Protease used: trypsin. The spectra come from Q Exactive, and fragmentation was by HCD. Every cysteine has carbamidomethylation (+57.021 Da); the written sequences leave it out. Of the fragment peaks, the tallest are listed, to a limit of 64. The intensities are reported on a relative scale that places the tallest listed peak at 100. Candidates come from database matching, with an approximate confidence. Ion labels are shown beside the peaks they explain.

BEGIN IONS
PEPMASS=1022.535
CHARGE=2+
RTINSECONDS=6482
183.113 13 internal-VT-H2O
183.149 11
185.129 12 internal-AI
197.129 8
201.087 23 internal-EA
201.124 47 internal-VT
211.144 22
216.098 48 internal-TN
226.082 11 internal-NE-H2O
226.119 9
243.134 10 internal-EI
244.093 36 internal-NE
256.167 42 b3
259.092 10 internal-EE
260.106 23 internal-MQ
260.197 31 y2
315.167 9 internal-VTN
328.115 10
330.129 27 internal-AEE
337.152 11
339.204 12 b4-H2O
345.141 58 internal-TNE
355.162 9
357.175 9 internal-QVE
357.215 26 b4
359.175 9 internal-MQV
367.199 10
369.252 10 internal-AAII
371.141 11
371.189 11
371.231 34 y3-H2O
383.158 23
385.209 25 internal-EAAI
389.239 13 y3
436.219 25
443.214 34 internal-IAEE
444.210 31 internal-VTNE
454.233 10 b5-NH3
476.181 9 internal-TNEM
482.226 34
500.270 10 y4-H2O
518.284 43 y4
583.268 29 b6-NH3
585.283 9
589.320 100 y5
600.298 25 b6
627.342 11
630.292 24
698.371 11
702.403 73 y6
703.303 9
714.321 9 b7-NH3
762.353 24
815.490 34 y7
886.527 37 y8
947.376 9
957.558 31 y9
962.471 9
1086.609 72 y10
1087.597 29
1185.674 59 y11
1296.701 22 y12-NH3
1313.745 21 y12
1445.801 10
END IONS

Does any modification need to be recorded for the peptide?
No.

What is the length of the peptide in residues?
Residues: 19.

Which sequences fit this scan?
GVVTNEMQVEAAIIAEEIK [99%]

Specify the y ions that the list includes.
y2, y3, y4, y5, y6, y7, y8, y9, y10, y11 and y12.

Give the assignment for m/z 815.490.
The signal at m/z 815.490 corresponds to y7, namely the last 7 residues (IIAEEIK), charge 1+.

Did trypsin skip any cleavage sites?
There are none.